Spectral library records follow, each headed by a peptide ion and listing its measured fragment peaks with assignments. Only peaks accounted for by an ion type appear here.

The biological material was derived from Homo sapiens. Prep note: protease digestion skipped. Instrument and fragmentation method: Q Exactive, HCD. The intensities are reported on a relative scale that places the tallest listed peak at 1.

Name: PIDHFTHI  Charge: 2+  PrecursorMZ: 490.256
110.072|0.64 <H immonium>
120.082|0.14 <F immonium>
132.103|0.11 <y1>
183.151|1.00 <a2>
211.146|0.21 <b2>
239.116|0.08 <int. TH>
253.095|0.09 <int. DH>
269.163|0.31 <y2>
326.173|0.16 <b3>
327.674|0.07 <y5++>
370.211|0.19 <y3>
385.187|0.14 <y6++>
386.185|0.08 <int. HFT>
400.164|0.10 <int. DHF>
415.704|0.10 <b7-H2O++>
424.709|0.19 <b7++>
435.238|0.06 <a4>
441.730|0.13 <y7++>
463.232|0.08 <b4>
481.252|0.06 <p-H2O++>
501.213|0.12 <int. DHFT>
517.281|0.14 <y4>
610.305|0.10 <b5>
654.340|0.22 <y5>
693.340|0.15 <b6-H2O>
711.352|0.18 <b6>
751.357|0.14 <y6-H2O>
769.368|0.53 <y6>
848.410|0.10 <b7>
882.452|0.23 <y7>
Confidence in the match: 0.99

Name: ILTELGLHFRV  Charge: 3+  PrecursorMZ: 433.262
187.145|0.16 <int. LT-CO>
197.130|0.16 <int. LT-H2O>
199.182|0.94 <a2>
203.104|0.49 <int. TE-CO>
215.140|0.24 <int. LT>
227.177|0.25 <b2>
231.099|0.69 <int. TE>
274.189|0.08 <y2>
279.663|0.18 <y4++>
326.173|0.17 <int. LTE-H2O>
344.184|0.11 <int. LTE>
364.716|0.19 <y6++>
421.259|0.80 <y3>
476.775|0.16 <y8-H2O++>
485.780|0.13 <y8++>
536.305|0.55 <y9++>
541.295|0.19 <y4-NH3>
558.318|0.56 <y4>
592.847|0.20 <y10++>
671.403|0.17 <y5>
728.425|1.00 <y6>
841.510|0.74 <y7>
970.553|0.28 <y8>
1071.604|0.09 <y9>
Confidence in the match: 0.99

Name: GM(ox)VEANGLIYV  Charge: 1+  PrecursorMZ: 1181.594
205.066|0.49 <b2>
281.151|0.15 <y2>
285.158|0.53 <int. NGL>
300.157|0.17 <int. VEA>
304.135|0.38 <b3>
356.195|0.20 <int. ANGL>
398.243|0.28 <int. NGLI>
433.178|0.42 <b4>
440.217|0.22 <b5-CH4SO>
504.215|0.34 <b5>
601.233|0.40 <b6-NH3>
611.282|0.16 <b7-CH4SO>
618.257|0.19 <b6>
658.254|0.59 <b7-NH3>
675.282|0.31 <b7>
724.368|0.38 <b8-CH4SO>
760.372|0.27 <a8>
770.355|0.37 <b8-H2O>
771.339|1.00 <b8-NH3>
788.365|0.60 <b8>
837.453|0.33 <b9-CH4SO>
883.441|0.30 <b9-H2O>
884.424|0.35 <b9-NH3>
901.451|0.36 <b9>
Confidence in the match: 0.99